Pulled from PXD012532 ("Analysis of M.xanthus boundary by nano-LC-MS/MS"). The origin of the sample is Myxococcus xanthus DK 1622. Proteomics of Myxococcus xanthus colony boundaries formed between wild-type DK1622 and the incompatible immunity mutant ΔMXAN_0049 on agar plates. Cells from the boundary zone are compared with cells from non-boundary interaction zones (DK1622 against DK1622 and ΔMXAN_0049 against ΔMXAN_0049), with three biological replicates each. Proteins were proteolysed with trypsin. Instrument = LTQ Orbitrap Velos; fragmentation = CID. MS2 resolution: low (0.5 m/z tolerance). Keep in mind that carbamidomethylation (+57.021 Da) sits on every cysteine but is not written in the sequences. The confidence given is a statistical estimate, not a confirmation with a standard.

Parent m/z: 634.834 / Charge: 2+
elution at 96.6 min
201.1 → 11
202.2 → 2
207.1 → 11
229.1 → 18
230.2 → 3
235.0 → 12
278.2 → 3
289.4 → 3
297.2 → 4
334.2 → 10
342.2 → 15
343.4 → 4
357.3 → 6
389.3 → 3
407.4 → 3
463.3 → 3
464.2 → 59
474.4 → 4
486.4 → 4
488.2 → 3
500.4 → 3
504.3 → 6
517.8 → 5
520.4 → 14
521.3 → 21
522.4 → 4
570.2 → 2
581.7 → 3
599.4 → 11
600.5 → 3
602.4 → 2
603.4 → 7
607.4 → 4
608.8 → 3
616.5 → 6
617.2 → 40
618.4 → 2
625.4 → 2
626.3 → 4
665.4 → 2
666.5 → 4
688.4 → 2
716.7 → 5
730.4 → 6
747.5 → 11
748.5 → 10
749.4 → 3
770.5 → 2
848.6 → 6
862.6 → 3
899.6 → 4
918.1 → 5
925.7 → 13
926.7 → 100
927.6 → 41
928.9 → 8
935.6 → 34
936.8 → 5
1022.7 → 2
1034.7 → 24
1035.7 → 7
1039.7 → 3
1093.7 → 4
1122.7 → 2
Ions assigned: 278.2 [y2+ +MK], 407.4 [y3+ +E], 521.3 [y4+ +N], 747.5 [y6+ +LI], 848.6 [y7+ +T], 935.6 [y8+ +S], 1034.7 [y9+ +V], 517.8 [y9++], 235.0 [b2+ +SF], 334.2 [b3+ +V], 862.6 [b8+], 1122.7 [b10+ +EM], 389.3 [y3-H2O+], 207.1 [a2+], 607.4 [a6+], 936.8 [y8+ isotope], 1035.7 [y9+ isotope]
Peptide candidates:
- SFVSTLINEMK, high, 99%
Modifications: none
Molecular formula: C56H93N13O18S